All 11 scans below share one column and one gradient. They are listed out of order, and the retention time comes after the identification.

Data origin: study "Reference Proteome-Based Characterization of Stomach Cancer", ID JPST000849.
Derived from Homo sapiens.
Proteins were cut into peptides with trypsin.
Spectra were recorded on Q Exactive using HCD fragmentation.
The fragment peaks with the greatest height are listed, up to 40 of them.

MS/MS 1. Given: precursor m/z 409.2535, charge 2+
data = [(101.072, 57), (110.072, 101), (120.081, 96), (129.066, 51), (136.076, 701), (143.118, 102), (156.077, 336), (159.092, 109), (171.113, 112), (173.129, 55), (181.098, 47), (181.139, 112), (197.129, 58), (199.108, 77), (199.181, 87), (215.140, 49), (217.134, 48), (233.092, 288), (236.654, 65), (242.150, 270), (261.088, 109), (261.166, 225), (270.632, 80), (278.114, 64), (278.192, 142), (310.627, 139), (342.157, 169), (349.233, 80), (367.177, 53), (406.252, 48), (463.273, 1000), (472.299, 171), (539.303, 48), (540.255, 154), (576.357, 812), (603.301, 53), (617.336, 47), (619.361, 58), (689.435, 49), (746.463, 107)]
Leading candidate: AGLLGQPR[Label:13C(6)] 99%
Peak labels: 463.27 y4; 576.36 y5; 242.15 b3; 261.17 y2-NH3; 278.19 y2; 171.11 internal GL; 181.14 y1; 746.46 y7; 143.12 internal GL-CO; 619.36 b7-H2O; 101.07 a2; 129.07 b2; 689.44 y6; 406.25 y3
RT: 28.8 min

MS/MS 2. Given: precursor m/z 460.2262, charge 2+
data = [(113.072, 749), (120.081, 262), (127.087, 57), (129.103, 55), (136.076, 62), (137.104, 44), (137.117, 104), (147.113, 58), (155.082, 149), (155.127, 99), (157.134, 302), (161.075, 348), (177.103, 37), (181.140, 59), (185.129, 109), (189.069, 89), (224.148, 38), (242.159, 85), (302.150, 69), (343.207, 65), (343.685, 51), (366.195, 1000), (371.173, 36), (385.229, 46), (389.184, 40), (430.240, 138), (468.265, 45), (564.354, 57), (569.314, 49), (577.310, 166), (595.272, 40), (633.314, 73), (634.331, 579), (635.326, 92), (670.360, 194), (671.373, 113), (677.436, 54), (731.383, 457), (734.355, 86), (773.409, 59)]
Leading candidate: GMPGFSTSK[Label:13C(6)15N(2)] 99%
Peak labels: 366.20 y7 2+; 634.33 y6; 731.38 y7; 161.08 a2; 120.08 imm. F; 577.31 y5; 155.08 internal PG; 430.24 y4; 137.12 y1-H2O; 155.13 y1; 189.07 b2; 242.16 y2; 302.15 internal PGF; 343.21 y3; 127.09 internal PG-CO; 389.18 internal PGFS; 224.15 y2-H2O
RT: 33.5 min

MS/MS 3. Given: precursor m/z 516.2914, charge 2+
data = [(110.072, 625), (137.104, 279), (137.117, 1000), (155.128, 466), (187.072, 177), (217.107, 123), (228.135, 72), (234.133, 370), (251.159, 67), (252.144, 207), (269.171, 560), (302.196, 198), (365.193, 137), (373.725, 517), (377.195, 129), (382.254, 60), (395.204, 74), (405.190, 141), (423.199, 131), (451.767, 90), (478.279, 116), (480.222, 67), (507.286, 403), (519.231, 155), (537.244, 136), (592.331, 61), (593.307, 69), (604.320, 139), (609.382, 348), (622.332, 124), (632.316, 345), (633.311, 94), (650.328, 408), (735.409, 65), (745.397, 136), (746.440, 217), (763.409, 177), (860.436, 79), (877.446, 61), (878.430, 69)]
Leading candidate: EGVHGGLINK[Label:13C(6)15N(2)] 99%
Peak labels: 137.12 y1-H2O; 110.07 imm. H; 269.17 y2; 373.73 y7 2+; 155.13 y1; 650.33 b7; 507.29 precursor-H2O 2+; 609.38 y6; 632.32 b7-H2O; 746.44 y7; 252.14 y2-NH3; 763.41 b8; 187.07 b2; 519.23 b6-H2O; 405.19 b4-H2O; 365.19 internal HGGL; 745.40 b8-H2O; 537.24 b6; 423.20 b4; 622.33 a7; 451.77 y9 2+; 860.44 b9-NH3; 395.20 a4; 228.14 internal IN; 251.16 y2-H2O; 480.22 b5; 877.45 b9; 382.25 y3
RT: 18.2 min

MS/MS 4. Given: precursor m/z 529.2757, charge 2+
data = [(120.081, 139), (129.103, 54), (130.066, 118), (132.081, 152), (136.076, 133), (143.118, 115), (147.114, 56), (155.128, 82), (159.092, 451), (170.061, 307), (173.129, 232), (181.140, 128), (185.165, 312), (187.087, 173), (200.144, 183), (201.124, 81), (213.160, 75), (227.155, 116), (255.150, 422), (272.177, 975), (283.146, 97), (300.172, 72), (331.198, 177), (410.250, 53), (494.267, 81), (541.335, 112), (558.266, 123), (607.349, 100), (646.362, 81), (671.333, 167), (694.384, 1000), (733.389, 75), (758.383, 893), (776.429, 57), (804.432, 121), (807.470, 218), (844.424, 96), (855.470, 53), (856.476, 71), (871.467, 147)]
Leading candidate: WISIM[Oxidation]TER[Label:13C(6)] 99%
Peak labels: 694.38 y6-CH4SO; 272.18 a2; 758.38 y6; 159.09 imm. W; 807.47 y7-CH4SO; 871.47 y7; 181.14 y1; 558.27 y4; 607.35 y5-CH4SO; 494.27 y4-CH4SO; 300.17 b2
RT: 97.1 min

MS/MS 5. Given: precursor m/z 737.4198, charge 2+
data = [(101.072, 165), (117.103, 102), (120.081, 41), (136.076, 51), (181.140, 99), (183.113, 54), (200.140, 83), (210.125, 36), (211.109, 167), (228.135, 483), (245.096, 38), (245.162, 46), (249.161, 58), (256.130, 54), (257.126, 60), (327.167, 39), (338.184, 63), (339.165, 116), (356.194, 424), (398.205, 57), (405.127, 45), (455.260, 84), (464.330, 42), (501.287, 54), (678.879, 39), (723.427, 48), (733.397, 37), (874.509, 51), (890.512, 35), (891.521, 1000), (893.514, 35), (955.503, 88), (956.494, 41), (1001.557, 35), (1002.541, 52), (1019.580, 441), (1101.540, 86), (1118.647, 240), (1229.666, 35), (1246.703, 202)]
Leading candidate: VQQVQPAMQAVIR[Label:13C(6)] 99%
Peak labels: 891.52 y8; 228.14 b2; 1019.58 y9; 356.19 b3; 1118.65 y10; 1246.70 y11; 211.11 b2-NH3; 101.07 imm. Q; 339.17 b3-NH3; 181.14 y1; 455.26 b4; 200.14 a2; 338.18 b3-H2O; 257.13 internal QQ; 1002.54 y9-NH3; 723.43 y6; 464.33 y4; 733.40 b7-H2O; 210.13 b2-H2O
RT: 92.5 min

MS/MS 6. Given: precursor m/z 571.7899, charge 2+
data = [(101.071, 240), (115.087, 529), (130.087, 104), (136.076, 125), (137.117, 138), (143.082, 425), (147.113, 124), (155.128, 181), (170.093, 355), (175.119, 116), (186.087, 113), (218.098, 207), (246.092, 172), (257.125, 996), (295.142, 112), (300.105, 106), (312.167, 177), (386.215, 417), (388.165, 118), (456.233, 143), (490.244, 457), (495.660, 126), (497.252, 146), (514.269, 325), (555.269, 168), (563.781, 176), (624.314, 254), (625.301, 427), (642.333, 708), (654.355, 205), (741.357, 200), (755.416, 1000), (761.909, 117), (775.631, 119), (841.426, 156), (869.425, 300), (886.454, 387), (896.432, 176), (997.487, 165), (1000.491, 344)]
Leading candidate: AANMLQQSGSK[Label:13C(6)15N(2)] 99%
Peak labels: 755.42 y7; 257.13 b3; 642.33 y6; 115.09 a2; 625.30 y6-NH3; 143.08 b2; 386.22 y4; 886.45 y8; 1000.49 y9; 514.27 y5; 869.43 y8-NH3; 624.31 y6-H2O; 101.07 imm. Q; 218.10 internal NM-CO; 155.13 y1; 246.09 internal NM; 497.25 y5-NH3; 137.12 y1-H2O; 388.17 b4; 186.09 internal AN
RT: 16.4 min

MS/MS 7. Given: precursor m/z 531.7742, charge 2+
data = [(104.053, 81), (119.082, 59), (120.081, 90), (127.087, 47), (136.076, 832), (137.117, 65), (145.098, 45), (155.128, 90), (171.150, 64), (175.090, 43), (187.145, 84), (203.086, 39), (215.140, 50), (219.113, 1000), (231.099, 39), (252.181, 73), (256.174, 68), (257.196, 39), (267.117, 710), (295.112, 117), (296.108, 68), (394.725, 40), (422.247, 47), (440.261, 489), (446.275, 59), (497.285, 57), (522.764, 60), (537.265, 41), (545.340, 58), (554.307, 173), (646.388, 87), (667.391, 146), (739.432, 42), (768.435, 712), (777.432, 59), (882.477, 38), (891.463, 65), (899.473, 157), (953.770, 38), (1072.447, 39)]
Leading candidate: YMTLNPSTK[Label:13C(6)15N(2)] 99%
Peak labels: 136.08 imm. Y; 768.44 y7; 267.12 a2; 440.26 y4; 554.31 y5; 899.47 y8; 667.39 y6; 295.11 b2; 155.13 y1; 187.15 internal TL-CO; 104.05 imm. M; 256.17 y2; 137.12 y1-H2O; 522.76 precursor-H2O 2+; 215.14 internal TL; 422.25 y4-H2O
RT: 36.0 min

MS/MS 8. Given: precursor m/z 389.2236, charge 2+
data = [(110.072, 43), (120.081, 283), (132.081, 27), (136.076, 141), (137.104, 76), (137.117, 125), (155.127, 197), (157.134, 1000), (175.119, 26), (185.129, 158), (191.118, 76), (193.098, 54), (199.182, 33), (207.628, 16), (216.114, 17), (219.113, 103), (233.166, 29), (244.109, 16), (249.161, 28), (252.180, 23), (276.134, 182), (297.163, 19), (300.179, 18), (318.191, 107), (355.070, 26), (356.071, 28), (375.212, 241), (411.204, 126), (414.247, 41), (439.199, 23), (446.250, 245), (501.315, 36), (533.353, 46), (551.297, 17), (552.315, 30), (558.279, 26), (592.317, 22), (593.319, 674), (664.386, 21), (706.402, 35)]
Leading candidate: AIFAGYK[Label:13C(6)15N(2)] 99%
Peak labels: 157.13 a2; 593.32 y5; 120.08 imm. F; 446.25 y4; 375.21 y3; 155.13 y1; 276.13 internal FAG; 185.13 b2; 136.08 imm. Y; 137.12 y1-H2O; 318.19 y2; 219.11 internal FA; 191.12 internal FA-CO; 706.40 y6; 439.20 internal FAGY; 297.16 y5 2+; 300.18 y2-H2O
RT: 94.7 min

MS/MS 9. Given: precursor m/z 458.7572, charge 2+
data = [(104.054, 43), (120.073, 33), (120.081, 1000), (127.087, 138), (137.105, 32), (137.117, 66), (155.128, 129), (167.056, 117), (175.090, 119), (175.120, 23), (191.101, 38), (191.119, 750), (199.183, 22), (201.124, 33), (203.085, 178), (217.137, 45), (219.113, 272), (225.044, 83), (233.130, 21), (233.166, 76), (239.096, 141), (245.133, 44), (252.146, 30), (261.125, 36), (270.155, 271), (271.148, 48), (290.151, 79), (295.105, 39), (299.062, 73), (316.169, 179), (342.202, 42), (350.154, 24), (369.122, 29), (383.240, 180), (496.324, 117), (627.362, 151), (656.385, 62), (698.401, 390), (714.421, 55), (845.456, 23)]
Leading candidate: AFAMIIDK[Label:13C(6)15N(2)] 99%
Peak labels: 120.08 imm. F; 191.12 a2; 698.40 y6; 219.11 b2; 270.16 y2; 383.24 y3; 316.17 internal AMI; 203.09 internal AM; 627.36 y5; 155.13 y1; 175.09 internal AM-CO; 496.32 y4; 290.15 b3; 137.12 y1-H2O; 217.14 internal MI-CO; 245.13 internal MI; 104.05 imm. M; 342.20 internal IID; 252.15 y2-H2O; 350.15 internal FAM
RT: 68.8 min

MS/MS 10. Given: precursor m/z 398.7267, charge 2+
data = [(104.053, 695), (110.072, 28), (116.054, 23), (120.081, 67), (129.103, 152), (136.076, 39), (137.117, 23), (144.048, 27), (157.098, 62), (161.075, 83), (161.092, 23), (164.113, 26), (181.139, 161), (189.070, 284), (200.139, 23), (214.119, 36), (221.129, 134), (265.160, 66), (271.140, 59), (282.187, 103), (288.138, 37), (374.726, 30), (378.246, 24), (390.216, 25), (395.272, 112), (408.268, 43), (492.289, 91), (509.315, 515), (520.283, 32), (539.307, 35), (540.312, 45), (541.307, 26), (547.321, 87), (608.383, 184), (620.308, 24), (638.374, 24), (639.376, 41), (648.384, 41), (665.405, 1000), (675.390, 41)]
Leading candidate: MGVNLTR[Label:13C(6)] 99%
Peak labels: 665.41 y6; 104.05 imm. M; 509.32 y4; 189.07 b2; 608.38 y5; 181.14 y1; 129.10 internal GV-CO; 395.27 y3; 282.19 y2; 492.29 y4-NH3; 161.08 a2; 265.16 y2-NH3; 157.10 internal GV; 271.14 internal GVN; 648.38 y6-NH3; 288.14 b3; 214.12 internal VN; 164.11 y1-NH3; 390.22 precursor-NH3 2+; 378.25 y3-NH3
RT: 31.7 min

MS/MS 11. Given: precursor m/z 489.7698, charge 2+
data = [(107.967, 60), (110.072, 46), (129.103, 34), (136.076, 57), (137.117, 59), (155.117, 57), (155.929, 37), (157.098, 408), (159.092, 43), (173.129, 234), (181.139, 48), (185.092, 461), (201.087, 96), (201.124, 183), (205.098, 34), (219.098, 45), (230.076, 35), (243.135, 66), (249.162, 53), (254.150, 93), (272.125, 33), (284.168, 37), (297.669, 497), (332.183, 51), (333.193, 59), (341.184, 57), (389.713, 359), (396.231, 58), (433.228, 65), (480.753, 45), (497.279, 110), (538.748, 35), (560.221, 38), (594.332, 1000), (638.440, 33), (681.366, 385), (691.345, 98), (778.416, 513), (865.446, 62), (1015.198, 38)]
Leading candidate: LSPSPTSQR[Label:13C(6)] 99%
Peak labels: 594.33 y5; 778.42 y7; 297.67 y5 2+; 185.09 internal SP; 157.10 internal SP-CO; 681.37 y6; 389.71 y7 2+; 173.13 a2; 201.12 b2; 497.28 y4; 433.23 y8 2+; 865.45 y8; 396.23 y3; 341.18 y6 2+; 332.18 y6-H2O 2+; 181.14 y1; 272.13 internal SPS
RT: 12.1 min